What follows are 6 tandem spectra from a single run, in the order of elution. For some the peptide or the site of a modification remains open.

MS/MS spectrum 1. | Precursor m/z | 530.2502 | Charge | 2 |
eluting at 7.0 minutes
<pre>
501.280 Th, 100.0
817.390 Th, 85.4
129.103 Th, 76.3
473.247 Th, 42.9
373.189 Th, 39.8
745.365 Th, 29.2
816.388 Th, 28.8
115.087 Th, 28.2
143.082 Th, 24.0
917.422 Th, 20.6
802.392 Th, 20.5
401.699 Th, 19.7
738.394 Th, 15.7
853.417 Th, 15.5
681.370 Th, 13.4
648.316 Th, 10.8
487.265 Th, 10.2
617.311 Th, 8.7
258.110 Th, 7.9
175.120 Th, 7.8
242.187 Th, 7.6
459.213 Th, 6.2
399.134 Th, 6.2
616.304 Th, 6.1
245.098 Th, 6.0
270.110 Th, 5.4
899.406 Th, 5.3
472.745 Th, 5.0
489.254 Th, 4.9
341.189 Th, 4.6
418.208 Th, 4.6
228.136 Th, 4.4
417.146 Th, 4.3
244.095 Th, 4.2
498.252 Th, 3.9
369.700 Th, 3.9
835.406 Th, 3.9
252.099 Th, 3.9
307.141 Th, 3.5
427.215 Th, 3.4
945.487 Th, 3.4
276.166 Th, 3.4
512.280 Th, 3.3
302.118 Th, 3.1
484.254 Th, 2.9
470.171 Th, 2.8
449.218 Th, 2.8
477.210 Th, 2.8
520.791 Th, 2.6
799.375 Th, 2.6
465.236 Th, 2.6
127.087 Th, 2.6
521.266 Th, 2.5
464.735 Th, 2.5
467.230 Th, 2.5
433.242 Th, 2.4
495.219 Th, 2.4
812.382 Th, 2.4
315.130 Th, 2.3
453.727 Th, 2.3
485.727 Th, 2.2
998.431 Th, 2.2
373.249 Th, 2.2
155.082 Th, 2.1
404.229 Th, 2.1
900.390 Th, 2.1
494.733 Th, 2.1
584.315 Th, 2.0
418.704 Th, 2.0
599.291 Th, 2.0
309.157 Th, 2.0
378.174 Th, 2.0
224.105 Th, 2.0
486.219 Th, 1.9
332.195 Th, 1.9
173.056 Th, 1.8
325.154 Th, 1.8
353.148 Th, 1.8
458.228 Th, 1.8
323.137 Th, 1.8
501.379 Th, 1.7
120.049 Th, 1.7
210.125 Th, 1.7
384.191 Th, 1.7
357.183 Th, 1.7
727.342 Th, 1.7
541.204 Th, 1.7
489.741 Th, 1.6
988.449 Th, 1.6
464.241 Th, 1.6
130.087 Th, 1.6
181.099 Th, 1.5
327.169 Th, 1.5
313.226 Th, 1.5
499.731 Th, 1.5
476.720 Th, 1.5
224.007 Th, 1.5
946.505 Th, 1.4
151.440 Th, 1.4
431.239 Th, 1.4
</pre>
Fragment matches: y1+ 175.120 | y2+ 276.166 | y3+ 404.229 | y4+ 501.280 | y5+ 648.316 | y6+ 745.365 | y6++ 373.189 | y7+ 802.392 | y7++ 401.699 | y8+ 917.422 | y8++ 459.213 | y9+ 988.449 | y9++ 494.733 | b2+ 143.082 | b3+ 258.110 | b4+ 315.130 | y4-NH3+ 484.254 | y5-CH4SO+ 584.315 | y6-CH4SO+ 681.370 | y6-CH4SO++ 341.189 | y7-CH4SO+ 738.394 | y7-CH4SO++ 369.700 | y8-CH4SO+ 853.417 | y8-H2O+ 899.406 | y8-NH3+ 900.390 | y8-CH4SO++ 427.215 | y9-H2O++ 485.727 | y9-NH3++ 486.219 | b6-CH4SO+ 495.219 | b6-H2O+ 541.204 | a2+ 115.087 | parent-CH4SO++ 498.252 | internal GP-CO 127.087 | internal GP 155.082 | internal DG 173.056 | internal ADG 244.095 | internal PM(ox) 245.098 | internal DGP 270.110 | internal GPM(ox) 302.118 | internal PQT-H2O 309.157 | internal PQT 327.169 | internal DGPM(ox) 417.146
Putative peptide: AADGPM(ox)PQTR [99%]
Error: +4.1 ppm
Measured neutral mass: 1058.486 Da
Residues the ladder does not order: none

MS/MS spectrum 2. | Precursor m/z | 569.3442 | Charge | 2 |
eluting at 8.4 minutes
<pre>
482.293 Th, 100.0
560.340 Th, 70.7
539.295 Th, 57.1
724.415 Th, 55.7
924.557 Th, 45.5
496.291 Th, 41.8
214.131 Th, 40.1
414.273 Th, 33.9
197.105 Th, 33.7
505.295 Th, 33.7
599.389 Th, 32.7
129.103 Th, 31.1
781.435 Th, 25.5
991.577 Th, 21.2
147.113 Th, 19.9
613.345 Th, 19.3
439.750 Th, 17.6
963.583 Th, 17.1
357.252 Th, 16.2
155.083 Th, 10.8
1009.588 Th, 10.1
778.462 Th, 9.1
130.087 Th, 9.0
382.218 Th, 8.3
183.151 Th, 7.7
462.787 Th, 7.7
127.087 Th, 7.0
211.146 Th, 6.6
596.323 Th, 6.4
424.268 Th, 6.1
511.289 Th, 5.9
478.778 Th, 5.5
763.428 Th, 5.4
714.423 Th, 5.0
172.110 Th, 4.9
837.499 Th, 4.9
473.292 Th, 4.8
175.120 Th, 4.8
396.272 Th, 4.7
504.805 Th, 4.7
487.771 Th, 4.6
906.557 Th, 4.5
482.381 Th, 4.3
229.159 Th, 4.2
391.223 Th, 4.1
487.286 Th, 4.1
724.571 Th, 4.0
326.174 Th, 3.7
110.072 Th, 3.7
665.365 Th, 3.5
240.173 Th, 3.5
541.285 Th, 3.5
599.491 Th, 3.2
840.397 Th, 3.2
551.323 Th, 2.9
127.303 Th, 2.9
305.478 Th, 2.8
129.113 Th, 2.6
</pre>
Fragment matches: y1+ 147.113 | y3+ 357.252 | y4+ 414.273 | y6+ 599.389 | y7+ 714.423 | y9+ 924.557 | y9++ 462.787 | b2+ 214.131 | b4+ 424.268 | b5+ 539.295 | b6+ 596.323 | b7+ 724.415 | b8+ 781.435 | b8++ 391.223 | b9++ 439.750 | b10+ 991.577 | b10++ 496.291 | y1-H2O+ 129.103 | y1-NH3+ 130.087 | y9-H2O+ 906.557 | b2-NH3+ 197.105 | b8-H2O+ 763.428 | b8-H2O++ 382.218 | b10-H2O++ 487.286 | b10-NH3++ 487.771 | a4+ 396.272 | a10+ 963.583 | parent-H2O++ 560.340 | internal GP-CO 127.087 | internal GP 155.083 | internal PL-CO 183.151 | internal PL 211.146 | internal PLD 326.174 | internal PLDGK 511.289 | imm R 129.113
Putative peptide: GRPLDGKGPIK [99%]
Error: +6.4 ppm
Measured neutral mass: 1136.674 Da
Residues the ladder does not order: G1-R2, P3-L4

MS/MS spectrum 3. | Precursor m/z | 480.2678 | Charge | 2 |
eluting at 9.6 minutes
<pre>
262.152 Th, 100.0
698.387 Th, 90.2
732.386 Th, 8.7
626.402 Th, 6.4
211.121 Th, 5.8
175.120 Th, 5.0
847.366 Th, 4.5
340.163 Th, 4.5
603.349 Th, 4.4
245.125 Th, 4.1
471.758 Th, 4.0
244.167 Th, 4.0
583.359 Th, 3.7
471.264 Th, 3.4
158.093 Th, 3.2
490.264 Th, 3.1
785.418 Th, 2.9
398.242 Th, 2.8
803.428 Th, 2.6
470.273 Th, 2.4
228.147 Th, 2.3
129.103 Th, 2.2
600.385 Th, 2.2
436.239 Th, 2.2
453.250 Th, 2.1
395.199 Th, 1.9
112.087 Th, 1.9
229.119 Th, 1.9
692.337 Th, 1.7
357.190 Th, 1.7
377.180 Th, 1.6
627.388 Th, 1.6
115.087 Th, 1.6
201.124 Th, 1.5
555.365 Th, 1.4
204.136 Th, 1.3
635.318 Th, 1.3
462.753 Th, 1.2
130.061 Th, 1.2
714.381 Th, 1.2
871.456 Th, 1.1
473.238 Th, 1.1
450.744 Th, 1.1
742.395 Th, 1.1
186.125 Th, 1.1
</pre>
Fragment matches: y1+ 175.120 | y2+ 262.152 | y3+ 377.180 | y4+ 490.264 | y5+ 603.349 | y6+ 732.386 | b2+ 228.147 | b3+ 357.190 | b4+ 470.273 | b5+ 583.359 | b6+ 698.387 | b7+ 785.418 | y1-NH3+ 158.093 | y2-NH3+ 245.125 | y4-NH3+ 473.238 | y6-H2O+ 714.381 | y7-NH3++ 436.239 | b2-NH3+ 211.121 | b3-NH3+ 340.163 | b4-NH3+ 453.250 | a5+ 555.365 | parent-H2O++ 471.264 | parent-NH3++ 471.758 | internal LD-CO 201.124 | internal LD 229.119 | imm R-NH3 112.087
Putative peptide: AREILDSR [99%]
Error: +1.5 ppm
Measured neutral mass: 958.521 Da
Residues the ladder does not order: A1-R2

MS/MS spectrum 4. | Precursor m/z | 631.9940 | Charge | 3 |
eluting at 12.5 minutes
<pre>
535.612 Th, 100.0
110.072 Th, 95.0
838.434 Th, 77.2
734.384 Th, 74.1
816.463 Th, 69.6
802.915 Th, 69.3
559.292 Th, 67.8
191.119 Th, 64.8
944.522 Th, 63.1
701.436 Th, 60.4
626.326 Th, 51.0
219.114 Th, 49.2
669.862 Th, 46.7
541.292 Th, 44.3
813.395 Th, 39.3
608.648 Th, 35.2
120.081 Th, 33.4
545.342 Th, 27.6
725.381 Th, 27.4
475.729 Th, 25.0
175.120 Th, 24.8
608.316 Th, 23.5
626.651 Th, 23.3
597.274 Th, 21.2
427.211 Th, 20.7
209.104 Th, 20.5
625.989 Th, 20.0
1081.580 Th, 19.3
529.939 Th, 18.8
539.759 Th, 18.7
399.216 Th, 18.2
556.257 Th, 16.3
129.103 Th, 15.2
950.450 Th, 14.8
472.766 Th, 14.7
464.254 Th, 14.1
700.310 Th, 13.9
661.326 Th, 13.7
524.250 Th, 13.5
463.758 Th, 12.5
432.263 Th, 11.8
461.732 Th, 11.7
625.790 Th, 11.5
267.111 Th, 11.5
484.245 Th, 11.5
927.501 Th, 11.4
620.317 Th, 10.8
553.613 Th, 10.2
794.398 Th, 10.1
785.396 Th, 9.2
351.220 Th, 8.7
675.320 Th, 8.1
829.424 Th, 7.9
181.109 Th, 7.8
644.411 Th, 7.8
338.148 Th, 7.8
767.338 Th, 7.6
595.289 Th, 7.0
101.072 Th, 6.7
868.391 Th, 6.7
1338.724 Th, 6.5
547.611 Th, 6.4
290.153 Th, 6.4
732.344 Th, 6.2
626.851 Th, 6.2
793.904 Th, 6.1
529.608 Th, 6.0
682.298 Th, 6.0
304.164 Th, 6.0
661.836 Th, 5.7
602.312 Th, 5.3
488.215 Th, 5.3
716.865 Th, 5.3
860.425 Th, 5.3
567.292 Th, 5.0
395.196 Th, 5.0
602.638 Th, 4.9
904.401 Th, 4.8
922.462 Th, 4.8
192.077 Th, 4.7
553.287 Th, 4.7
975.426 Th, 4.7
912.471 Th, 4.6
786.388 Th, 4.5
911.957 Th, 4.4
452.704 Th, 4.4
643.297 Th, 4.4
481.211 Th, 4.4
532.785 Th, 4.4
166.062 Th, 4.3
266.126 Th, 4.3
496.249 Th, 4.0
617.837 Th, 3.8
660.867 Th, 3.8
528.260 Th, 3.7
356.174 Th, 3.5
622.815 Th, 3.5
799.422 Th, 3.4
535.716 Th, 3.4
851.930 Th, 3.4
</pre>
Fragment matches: y1+ 175.120 | y2+ 304.164 | y3+ 432.263 | y4+ 545.342 | y5+ 644.411 | y6+ 701.436 | y6++ 351.220 | y7+ 816.463 | y8+ 944.522 | y8++ 472.766 | y9+ 1081.580 | y9++ 541.292 | y12+ 1338.724 | y12++ 669.862 | y13++ 734.384 | y14++ 802.915 | y14+++ 535.612 | y15++ 838.434 | y15+++ 559.292 | y16++ 911.957 | y16+++ 608.316 | b2+ 219.114 | b3+ 290.153 | b4+ 427.211 | b5+ 556.257 | b7+ 700.310 | b8+ 813.395 | b9+ 950.450 | b9++ 475.729 | b10++ 539.759 | b11++ 597.274 | b12++ 625.790 | b13++ 675.320 | b16++ 860.425 | y8-NH3+ 927.501 | y8-H2O++ 463.758 | y8-NH3++ 464.254 | y9-NH3++ 532.785 | y11-NH3++ 617.837 | y12-H2O++ 660.867 | y13-H2O++ 725.381 | y14-H2O++ 793.904 | y14-NH3++ 794.398 | y15-H2O++ 829.424 | b7-H2O+ 682.298 | a2+ 191.119 | a4+ 399.216 | a5+ 528.260 | a8+ 785.396 | a9+ 922.462 | parent-H2O+++ 625.989 | parent-NH3+++ 626.326 | internal AH-CO 181.109 | internal AH 209.104 | internal HQ 266.126 | internal HE 267.111 | internal AHE 338.148 | internal FAH 356.174 | imm Q 101.072 | imm H 110.072 | imm F 120.081 | y16+++ iso1 608.648
Putative peptide: AFAHESGIHQDGVLKER [99%]
Error: +5.7 ppm
Measured neutral mass: 1892.960 Da
Residues the ladder does not order: S6-G7

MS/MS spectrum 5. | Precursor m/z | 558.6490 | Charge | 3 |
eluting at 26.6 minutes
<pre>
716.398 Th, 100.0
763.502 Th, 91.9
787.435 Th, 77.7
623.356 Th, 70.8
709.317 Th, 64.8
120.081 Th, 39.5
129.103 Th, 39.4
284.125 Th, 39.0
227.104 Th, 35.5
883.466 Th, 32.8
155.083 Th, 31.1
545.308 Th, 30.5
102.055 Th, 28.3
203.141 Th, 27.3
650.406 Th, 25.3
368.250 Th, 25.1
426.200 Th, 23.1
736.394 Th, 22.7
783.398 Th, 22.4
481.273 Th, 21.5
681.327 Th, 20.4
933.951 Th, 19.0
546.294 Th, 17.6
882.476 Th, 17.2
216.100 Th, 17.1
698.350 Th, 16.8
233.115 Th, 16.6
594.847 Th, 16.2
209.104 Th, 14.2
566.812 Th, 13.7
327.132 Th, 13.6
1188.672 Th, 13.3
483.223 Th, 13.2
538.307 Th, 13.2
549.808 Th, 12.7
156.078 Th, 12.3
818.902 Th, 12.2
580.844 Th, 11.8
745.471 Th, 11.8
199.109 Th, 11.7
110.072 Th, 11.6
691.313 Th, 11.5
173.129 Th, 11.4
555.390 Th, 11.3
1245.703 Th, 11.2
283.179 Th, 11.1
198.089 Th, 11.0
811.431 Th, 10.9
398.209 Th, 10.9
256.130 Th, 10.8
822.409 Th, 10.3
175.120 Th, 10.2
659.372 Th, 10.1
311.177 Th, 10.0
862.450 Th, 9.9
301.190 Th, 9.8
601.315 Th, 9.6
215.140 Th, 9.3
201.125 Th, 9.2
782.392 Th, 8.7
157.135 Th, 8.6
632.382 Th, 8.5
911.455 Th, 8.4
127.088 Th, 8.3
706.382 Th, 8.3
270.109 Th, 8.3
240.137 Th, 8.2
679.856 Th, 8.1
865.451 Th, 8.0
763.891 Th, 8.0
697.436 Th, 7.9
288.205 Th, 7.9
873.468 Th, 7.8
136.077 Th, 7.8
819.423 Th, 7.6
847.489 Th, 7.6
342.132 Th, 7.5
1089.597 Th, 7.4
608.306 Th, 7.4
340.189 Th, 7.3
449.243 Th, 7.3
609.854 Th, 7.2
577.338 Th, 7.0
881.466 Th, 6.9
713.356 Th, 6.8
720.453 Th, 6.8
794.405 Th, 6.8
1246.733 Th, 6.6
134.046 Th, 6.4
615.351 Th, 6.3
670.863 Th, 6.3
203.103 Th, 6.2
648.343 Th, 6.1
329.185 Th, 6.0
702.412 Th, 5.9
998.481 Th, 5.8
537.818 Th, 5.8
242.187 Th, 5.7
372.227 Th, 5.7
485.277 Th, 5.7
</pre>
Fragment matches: y2+ 203.141 | y10+ 911.455 | b2+ 209.104 | b6+ 650.406 | b7+ 763.502 | b11+ 1089.597 | b11++ 545.308 | b12+ 1188.672 | b12++ 594.847 | b13+ 1245.703 | b13++ 623.356 | b15++ 736.394 | b6-H2O+ 632.382 | b7-H2O+ 745.471 | imm E 102.055 | imm H 110.072
Putative peptide: AHKVTLIPGDGVGPEIA [75%]
Measured neutral mass: 1672.925 Da

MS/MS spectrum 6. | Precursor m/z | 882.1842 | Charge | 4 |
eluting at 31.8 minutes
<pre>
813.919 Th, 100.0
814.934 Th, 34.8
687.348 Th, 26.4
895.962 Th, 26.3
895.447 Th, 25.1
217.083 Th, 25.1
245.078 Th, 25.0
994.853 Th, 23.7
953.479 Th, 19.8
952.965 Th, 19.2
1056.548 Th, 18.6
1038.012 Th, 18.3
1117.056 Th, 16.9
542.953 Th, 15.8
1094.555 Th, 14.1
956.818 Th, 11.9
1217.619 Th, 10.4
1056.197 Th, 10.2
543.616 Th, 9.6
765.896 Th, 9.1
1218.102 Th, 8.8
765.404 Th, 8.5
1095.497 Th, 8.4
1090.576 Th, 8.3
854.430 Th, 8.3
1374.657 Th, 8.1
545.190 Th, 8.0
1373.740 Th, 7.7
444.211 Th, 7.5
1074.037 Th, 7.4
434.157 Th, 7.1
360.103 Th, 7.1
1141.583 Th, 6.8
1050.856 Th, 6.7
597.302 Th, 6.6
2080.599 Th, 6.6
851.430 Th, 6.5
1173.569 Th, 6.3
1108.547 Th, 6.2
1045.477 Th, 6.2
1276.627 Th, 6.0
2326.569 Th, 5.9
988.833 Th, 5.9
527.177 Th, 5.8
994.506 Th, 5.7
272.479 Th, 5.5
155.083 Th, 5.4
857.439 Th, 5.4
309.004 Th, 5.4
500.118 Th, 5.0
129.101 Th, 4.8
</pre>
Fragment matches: y9+ 1090.576 | y12++ 687.348 | y14++ 765.404 | y15++ 813.919 | y15+++ 542.953 | y16++ 895.447 | y16+++ 597.302 | y17++ 952.965 | y19++ 1038.012 | y21++ 1117.056 | y22++ 1173.569 | y24+++ 857.439 | y27+++ 956.818 | y28+++ 994.506 | y30+++ 1056.197 | y31+++ 1094.555 | b2+ 245.078 | b3+ 360.103 | b5+ 545.190 | y21-NH3++ 1108.547 | y24-H2O++ 1276.627 | b5-H2O+ 527.177 | a2+ 217.083 | internal PG 155.083
Putative peptide: DEDGQINLAHSISAGLDYPGVGPEHSYLKETGR [90%]
Error: +7.6 ppm
Measured neutral mass: 3524.708 Da
Residues the ladder does not order: D1-E2, G4-Q5, N7-A9, H10-S11, S13-A14, G15-L16, G20-V21, G22-E24, H25-R33

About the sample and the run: The material is from Desulfofundulus sp. TPOSR. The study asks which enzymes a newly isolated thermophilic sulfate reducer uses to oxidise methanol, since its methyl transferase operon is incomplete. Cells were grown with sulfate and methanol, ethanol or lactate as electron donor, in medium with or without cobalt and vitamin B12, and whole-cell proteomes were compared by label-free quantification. Cleavage enzyme: trypsin. MS instrument: Orbitrap Exploris 480 | fragmentation: HCD.